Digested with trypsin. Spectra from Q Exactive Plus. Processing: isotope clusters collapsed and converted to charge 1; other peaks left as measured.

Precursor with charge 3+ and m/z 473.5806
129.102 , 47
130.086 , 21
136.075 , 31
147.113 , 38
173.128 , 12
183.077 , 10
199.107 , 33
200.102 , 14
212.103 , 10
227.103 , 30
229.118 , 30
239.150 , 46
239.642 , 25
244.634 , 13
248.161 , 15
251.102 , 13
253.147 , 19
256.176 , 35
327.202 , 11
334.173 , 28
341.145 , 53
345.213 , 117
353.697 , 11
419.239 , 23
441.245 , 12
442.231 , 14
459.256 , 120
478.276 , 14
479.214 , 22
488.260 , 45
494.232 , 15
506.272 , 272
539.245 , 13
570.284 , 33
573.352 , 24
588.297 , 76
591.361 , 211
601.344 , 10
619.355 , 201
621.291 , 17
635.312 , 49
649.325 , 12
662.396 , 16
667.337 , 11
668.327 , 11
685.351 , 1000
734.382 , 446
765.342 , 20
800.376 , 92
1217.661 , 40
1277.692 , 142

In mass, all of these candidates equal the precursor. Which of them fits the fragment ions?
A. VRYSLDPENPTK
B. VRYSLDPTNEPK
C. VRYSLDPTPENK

A - VRYSLDPENPTK.

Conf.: secure
Ion assignments: 129.102 is y1-H2O, 130.086 is y1-NH3, 136.075 is immonium Y, 147.113 is y1, 199.107 is internal PT, 212.103 is internal NP, 227.103 is internal PE, 229.118 is internal LD, 239.150 is b2-NH3, 244.634 is b4-H2O++, 248.161 is y2, 251.102 is internal YS, 256.176 is b2, 327.202 is y3-H2O, 334.173 is y6-H2O++, 341.145 is internal PEN, 345.213 is y3, 419.239 is b3, 441.245 is y4-H2O, 442.231 is y4-NH3, 459.256 is y4, 478.276 is a4, 479.214 is internal YSLD, 488.260 is b4-H2O, 506.272 is b4, 539.245 is internal PENPT, 570.284 is y5-H2O, 588.297 is y5, 591.361 is a5, 601.344 is b5-H2O, 619.355 is b5, 667.337 is y6-H2O, 668.327 is y6-NH3, 685.351 is y6, 734.382 is b6, 800.376 is y7